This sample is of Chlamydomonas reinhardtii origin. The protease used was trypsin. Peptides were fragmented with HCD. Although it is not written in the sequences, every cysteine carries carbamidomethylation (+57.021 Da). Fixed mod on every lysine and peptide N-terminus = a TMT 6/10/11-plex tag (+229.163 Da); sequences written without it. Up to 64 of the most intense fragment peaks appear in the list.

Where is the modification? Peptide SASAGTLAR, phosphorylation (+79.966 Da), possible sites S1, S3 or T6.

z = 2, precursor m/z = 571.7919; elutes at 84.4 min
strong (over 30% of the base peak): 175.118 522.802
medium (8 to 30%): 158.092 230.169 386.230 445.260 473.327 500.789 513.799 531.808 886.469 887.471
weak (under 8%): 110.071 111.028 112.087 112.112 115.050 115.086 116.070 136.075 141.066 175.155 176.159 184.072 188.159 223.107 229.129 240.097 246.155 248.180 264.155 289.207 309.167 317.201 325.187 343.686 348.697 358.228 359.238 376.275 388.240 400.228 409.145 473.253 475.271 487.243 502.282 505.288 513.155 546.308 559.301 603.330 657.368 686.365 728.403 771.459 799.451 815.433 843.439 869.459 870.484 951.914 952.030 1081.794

A modification at T6 accounts for b3 at 475.271, b4 at 546.308 and b5 at 603.330, whereas one at S3 does not. On the basis of b1 at 317.201, b3 at 475.271 and b4 at 546.308, the site that fits is T6, not S1. The modified residue is T6: SASAGT(ph)LAR.

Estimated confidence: 99%
Fragment ions: 175.118 y1 +R, 246.155 y2 +A, 359.238 y3 +L, 317.201 b1 +S, 388.240 b2 +A, 475.271 b3 +S, 546.308 b4 +A, 603.330 b5 +G, 158.092 y1-NH3, 229.129 y2-NH3, 657.368 y7-H3PO4, 728.403 y8-H3PO4, 686.365 b6-H3PO4, 799.451 b7-H3PO4, 870.484 b8-H3PO4, 289.207 a1, 522.802 parent-H3PO4++, 112.087 immonium R-NH3, 230.169 intact tag